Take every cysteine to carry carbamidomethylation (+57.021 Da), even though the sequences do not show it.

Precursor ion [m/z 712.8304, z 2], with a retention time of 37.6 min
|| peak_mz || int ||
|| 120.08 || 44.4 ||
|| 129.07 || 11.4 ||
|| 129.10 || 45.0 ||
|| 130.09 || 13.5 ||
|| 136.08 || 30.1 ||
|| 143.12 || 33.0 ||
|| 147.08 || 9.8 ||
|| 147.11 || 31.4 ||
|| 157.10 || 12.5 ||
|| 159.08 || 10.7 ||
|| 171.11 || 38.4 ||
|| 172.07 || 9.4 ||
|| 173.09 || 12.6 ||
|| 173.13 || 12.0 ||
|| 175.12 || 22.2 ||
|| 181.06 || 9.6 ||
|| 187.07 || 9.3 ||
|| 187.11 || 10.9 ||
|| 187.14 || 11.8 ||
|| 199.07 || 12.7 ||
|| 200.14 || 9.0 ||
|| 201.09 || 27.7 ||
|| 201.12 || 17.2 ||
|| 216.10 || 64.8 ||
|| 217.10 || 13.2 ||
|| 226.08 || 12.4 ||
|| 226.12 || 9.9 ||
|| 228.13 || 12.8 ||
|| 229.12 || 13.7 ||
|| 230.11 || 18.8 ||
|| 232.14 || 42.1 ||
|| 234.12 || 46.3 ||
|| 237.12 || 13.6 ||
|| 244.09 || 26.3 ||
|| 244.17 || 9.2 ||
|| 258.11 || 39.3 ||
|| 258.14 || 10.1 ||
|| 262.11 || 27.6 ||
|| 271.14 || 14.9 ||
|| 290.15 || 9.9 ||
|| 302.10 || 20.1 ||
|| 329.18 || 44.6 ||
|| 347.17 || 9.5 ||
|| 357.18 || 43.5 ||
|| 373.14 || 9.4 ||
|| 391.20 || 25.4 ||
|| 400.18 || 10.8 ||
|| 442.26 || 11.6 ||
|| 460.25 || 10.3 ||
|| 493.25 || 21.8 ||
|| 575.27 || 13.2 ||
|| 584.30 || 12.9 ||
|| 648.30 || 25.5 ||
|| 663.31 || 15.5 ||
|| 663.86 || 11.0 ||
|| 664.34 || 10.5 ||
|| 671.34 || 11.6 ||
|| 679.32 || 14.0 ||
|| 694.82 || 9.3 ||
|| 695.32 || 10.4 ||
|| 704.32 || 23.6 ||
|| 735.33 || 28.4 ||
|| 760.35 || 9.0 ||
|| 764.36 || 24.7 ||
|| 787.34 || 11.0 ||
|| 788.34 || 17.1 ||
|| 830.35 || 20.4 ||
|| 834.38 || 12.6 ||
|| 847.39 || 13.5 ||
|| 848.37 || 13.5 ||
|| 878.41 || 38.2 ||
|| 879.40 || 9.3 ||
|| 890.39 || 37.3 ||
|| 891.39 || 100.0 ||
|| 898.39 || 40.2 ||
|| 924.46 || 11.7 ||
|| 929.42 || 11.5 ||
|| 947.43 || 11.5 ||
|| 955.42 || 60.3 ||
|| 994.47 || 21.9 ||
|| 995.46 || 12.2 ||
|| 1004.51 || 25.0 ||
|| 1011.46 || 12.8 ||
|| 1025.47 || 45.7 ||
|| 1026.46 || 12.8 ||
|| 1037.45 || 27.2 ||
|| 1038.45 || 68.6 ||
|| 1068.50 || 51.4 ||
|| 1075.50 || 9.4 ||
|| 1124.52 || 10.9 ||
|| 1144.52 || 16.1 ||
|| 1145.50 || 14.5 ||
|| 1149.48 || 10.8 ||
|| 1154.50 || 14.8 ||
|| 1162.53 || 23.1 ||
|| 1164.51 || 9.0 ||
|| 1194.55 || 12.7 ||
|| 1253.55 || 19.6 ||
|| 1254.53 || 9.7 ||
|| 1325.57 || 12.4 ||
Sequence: VGNEFNTCQLDK (99%)
Monoisotopic mass: 1423.6402 Da
Error: +4.3 ppm
Cleavages seen: 8 of 11
Precursor neutral mass: 1423.646 Da
Marked peaks: 147.11 (y1), 663.31 (y5), 764.36 (y6), 878.41 (y7), 1025.47 (y8), 1154.50 (y9), 1325.57 (y11), 157.10 (b2), 271.14 (b3), 400.18 (b4), 130.09 (y1-NH3), 1145.50 (b10-H2O), 129.10 (a2), 120.08 (imm F)

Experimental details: Enzyme: trypsin. Fragmentation mode: HCD.